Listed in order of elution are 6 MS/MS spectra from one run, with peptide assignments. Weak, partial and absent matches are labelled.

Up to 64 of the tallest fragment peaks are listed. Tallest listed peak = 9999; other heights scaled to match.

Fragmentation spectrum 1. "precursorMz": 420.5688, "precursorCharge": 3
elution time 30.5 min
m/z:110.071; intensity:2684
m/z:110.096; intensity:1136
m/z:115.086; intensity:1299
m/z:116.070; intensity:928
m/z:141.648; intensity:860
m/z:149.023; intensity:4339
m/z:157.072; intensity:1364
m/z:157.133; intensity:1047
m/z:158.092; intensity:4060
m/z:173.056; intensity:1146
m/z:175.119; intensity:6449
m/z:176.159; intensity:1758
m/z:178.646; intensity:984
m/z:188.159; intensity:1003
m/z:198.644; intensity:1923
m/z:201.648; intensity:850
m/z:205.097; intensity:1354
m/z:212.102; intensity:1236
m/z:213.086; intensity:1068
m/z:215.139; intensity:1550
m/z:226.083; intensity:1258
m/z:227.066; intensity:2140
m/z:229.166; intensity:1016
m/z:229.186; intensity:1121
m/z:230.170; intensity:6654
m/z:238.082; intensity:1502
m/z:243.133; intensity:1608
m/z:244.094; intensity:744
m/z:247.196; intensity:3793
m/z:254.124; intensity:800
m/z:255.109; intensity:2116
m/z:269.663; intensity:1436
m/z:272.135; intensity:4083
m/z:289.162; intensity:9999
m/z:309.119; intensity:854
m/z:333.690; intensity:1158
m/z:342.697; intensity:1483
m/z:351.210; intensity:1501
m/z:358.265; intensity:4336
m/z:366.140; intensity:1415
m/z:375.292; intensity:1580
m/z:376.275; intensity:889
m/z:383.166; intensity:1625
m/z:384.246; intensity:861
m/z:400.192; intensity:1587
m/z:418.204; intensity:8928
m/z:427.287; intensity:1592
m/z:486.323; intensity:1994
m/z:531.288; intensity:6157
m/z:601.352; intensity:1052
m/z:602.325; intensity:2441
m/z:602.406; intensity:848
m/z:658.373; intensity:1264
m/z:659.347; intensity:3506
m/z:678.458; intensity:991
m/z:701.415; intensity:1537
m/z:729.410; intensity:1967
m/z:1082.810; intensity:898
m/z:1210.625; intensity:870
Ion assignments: y1-NH3 (158.092); int DG (173.056); y1 (175.119); int IE-CO (215.139); intact tag (230.170); int IE (243.133); int QD (244.094); y2-NH3 (272.135); y2 (289.162); y3-H2O (400.192); y3 (418.204); b2 (486.323); y4 (531.288); b3 (601.352); y5 (602.325); b4 (658.373); y6 (659.347); a5 (701.415); b5 (729.410)
Best candidate: K(tmt)QDGAIENR - 70%; or (tmt)-KQDGAIENR - 25%
The fragments leave the site open.

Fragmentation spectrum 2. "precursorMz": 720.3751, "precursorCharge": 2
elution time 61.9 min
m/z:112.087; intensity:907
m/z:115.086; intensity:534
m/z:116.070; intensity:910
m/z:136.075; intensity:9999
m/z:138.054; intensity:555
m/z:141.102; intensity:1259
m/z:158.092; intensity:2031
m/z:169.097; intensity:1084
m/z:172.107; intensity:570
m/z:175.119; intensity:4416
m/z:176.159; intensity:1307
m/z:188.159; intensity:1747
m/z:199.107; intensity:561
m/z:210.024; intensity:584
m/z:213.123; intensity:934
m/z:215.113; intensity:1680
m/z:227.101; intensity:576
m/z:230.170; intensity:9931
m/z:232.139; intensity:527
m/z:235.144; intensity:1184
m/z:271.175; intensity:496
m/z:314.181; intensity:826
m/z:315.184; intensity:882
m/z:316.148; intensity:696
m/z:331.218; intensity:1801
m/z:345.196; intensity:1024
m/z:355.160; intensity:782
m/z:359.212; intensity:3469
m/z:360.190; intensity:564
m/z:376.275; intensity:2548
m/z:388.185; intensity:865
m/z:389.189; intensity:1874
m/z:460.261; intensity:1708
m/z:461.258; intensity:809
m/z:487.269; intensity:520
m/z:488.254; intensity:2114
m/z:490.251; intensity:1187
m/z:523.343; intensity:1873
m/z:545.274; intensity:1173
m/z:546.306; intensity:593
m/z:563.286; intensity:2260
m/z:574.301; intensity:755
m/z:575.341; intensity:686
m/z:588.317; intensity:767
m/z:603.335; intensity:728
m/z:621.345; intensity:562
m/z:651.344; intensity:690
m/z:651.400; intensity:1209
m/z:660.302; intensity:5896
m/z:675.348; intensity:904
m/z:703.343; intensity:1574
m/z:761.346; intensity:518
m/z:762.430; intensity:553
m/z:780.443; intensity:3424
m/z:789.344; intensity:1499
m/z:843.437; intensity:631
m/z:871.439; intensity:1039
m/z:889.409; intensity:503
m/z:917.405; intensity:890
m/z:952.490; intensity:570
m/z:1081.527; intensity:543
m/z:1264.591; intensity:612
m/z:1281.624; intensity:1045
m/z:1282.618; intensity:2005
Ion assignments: intact tag (230.170); a1 (331.218); b1 (359.212); y1 (376.275); a2 (460.261); b2 (488.254); y2 (523.343); b3 (545.274); y3 (651.400); b4 (660.302); a5 (761.346); y4-H2O (762.430); y4 (780.443); b5 (789.344); a6 (889.409); b6 (917.405); y6 (952.490); y7 (1081.527)
Best candidate: (tmt)-EEGN(deam)EQFK(tmt) - 99%
Modifications: a TMT 6/10/11-plex tag on the N-terminus, deamidation on N4 and a TMT 6/10/11-plex tag on K8
Bonds covered: 7 of 7
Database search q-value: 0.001

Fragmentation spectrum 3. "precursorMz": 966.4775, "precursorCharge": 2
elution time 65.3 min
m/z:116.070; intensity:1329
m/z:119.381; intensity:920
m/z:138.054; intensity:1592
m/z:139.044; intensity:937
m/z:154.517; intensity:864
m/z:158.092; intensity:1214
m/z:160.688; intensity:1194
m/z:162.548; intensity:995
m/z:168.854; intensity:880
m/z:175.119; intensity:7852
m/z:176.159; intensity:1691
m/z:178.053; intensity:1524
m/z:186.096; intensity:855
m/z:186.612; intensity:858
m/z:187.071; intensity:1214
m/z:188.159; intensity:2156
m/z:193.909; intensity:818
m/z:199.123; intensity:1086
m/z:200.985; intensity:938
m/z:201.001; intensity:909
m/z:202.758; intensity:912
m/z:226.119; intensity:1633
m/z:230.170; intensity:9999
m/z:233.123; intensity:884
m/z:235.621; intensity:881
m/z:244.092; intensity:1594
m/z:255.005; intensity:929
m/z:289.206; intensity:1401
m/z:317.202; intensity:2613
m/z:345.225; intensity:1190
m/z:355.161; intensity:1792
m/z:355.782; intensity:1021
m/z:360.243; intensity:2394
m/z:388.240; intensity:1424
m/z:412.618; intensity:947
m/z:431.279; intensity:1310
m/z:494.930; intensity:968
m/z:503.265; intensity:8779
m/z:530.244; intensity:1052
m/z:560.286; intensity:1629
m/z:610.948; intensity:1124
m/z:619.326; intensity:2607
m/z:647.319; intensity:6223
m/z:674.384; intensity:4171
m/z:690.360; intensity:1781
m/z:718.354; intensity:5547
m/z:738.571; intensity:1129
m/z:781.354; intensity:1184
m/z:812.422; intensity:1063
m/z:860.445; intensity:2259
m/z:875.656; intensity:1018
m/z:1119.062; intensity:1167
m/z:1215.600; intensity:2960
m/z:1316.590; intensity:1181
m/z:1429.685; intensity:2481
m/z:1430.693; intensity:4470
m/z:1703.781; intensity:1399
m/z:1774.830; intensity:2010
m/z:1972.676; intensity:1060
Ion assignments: y1-NH3 (158.092); y1 (175.119); int AD (187.071); int PAG (226.119); intact tag (230.170); int ADG (244.092); a1 (289.206); b1 (317.202); int PAGE (355.161); a2 (360.243); b2 (388.240); b3 (503.265); b4 (560.286); a5 (619.326); b5 (647.319); y6 (674.384); a6 (690.360); b6 (718.354); y8 (860.445); y15 (1429.685)
Best candidate: (tmt)-SADGSAPAGEGEGVTLQ(deam)R - 90%
Modifications: a TMT 6/10/11-plex tag on the N-terminus and deamidation on Q17
Bonds covered: 9 of 17
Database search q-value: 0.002

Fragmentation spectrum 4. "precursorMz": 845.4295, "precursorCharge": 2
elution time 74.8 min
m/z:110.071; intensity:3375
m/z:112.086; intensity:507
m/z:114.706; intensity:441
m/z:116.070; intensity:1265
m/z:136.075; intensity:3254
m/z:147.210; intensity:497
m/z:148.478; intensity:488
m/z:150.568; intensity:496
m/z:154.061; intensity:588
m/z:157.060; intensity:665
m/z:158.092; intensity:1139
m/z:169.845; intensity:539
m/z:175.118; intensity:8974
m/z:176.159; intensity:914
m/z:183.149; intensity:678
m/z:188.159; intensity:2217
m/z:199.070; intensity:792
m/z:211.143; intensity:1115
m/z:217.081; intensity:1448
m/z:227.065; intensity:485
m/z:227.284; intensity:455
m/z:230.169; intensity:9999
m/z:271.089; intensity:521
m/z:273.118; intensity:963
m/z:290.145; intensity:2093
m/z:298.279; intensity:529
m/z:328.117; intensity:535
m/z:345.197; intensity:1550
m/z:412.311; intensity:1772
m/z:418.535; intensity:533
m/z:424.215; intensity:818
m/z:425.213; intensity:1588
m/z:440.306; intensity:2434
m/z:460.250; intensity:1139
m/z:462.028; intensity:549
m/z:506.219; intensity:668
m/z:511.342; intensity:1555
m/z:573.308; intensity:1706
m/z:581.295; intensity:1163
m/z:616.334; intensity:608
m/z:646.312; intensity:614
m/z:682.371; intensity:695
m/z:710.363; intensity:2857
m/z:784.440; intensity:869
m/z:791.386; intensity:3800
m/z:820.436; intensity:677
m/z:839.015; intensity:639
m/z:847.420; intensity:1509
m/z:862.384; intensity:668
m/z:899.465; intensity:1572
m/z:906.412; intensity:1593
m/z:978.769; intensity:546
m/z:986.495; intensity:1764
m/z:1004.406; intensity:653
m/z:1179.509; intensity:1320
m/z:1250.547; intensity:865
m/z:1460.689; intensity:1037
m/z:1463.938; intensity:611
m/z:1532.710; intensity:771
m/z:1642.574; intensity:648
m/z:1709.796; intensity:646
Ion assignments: Imm-R-NH3 (112.086); y1-NH3 (158.092); y1 (175.118); intact tag (230.169); y2-NH3 (273.118); y2 (290.145); a2 (412.311); b2 (440.306); y4 (506.219); b3 (511.342); b6 (784.440); y7 (791.386); b7 (899.465); y8 (906.412); b8 (986.495); y9-NH3 (1004.406); y11 (1179.509); y12 (1250.547)
Best candidate: (tmt)-PLAGTDDSVVSEDR - 99%
Modifications: a TMT 6/10/11-plex tag on the N-terminus
Bonds covered: 8 of 13
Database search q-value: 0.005

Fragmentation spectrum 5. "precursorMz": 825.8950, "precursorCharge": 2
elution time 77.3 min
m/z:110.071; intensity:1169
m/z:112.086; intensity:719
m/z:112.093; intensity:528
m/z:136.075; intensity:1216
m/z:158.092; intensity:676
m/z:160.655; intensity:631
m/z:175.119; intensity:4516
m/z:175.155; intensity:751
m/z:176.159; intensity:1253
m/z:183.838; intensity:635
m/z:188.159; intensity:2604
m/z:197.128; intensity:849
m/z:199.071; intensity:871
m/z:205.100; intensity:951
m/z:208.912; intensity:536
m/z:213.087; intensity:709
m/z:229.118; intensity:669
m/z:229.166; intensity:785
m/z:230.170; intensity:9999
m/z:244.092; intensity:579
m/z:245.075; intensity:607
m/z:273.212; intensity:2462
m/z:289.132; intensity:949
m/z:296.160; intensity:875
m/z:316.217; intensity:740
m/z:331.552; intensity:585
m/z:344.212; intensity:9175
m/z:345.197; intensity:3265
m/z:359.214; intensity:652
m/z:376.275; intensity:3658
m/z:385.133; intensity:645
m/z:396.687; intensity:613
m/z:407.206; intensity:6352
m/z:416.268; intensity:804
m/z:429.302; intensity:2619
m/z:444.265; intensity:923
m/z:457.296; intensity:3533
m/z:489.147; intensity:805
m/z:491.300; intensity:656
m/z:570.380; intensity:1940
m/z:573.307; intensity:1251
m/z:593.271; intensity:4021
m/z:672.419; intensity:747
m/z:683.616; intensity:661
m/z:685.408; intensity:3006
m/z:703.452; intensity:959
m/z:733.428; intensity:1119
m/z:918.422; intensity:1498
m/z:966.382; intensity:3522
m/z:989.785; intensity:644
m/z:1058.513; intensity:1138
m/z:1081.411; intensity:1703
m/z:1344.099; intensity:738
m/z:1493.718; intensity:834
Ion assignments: Imm-R-NH3 (112.086); y1-NH3 (158.092); y1 (175.119); int IN(deam) (229.118); intact tag (230.170); int N(deam)E (245.075); y2-NH3 (289.132); a1 (316.217); b1 (344.212); y3 (407.206); a2 (429.302); b2 (457.296); int N(deam)EED (489.147); b3 (570.380); y5 (593.271); b4 (685.408); y8 (966.382); b7 (1058.513); y9 (1081.411)
Best candidate: (tmt)-NIIN(deam)EEDADTMR - 99%
Modifications: a TMT 6/10/11-plex tag on the N-terminus and deamidation on N4
Bonds covered: 7 of 11
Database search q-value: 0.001

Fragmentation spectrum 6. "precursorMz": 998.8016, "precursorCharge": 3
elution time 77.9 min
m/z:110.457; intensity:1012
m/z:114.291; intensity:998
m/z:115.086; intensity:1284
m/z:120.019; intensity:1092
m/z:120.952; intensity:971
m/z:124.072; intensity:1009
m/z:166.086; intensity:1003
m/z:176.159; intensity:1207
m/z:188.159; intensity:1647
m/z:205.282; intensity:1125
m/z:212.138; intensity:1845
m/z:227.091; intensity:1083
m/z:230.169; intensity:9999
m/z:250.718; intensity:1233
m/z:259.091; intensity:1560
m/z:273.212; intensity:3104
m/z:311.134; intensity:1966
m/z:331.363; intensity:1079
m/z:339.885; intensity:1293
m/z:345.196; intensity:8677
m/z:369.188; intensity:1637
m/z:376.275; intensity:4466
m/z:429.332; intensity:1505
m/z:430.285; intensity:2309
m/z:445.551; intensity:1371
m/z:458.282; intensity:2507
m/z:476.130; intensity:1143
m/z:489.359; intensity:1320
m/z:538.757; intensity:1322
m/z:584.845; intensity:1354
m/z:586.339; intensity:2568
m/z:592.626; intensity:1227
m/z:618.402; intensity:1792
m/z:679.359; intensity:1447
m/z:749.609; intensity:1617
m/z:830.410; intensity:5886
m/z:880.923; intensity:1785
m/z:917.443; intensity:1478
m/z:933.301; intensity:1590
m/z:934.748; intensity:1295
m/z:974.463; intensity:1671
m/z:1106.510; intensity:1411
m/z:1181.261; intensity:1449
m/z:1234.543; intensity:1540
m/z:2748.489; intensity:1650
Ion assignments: intact tag (230.169); b1 (345.196); int PRN(deam) (369.188); y1 (376.275); a2 (430.285); b2 (458.282); y2 (489.359); b3 (586.339); y3 (618.402); b5 (830.410); y13++ (880.923); b6 (917.443); b7 (974.463); b9 (1234.543)
Best candidate: (tmt)-DIQEDSGMEPRN(deam)EEEGNSEEIK(tmt) - 60%; or (tmt)-DIQEDSGMEPRNEEEGN(deam)SEEIK(tmt) - 25%

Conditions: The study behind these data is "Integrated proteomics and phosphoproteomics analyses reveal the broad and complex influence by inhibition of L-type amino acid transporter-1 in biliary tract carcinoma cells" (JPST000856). The sample was taken from Homo sapiens. Sample conditions: strain: KKU-100; material: biliary tract cancer cells; extract: whole proteome. For digestion, trypsin was used. MS instrument: Q Exactive.